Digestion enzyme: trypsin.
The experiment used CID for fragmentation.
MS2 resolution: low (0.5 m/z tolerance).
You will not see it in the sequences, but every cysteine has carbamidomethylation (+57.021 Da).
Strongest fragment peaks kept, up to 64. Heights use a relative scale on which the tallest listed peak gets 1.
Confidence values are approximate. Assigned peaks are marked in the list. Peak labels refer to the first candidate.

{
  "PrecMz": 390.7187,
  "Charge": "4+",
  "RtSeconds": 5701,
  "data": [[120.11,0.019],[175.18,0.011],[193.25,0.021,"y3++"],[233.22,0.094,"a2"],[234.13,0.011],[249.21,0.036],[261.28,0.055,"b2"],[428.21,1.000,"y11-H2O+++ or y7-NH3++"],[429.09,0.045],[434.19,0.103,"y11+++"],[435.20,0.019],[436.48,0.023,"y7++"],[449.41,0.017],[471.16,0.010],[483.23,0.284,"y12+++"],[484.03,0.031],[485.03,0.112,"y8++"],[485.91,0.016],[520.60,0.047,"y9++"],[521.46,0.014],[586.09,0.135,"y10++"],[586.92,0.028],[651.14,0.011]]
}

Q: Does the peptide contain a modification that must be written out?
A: None.

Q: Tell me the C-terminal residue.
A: R = arginine.

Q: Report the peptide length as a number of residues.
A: It has 13 residues.

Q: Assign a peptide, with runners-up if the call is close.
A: LFEMAPHLVHPLR
Chance of being right: 0.99

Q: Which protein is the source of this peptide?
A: Glycerol-3-phosphate dehydrogenase (AZI86_07615, A0A150WRJ6, Bdellovibrio bacteriovorus), residues 91 to 103; the same sequence is also encoded elsewhere (other genes: 3).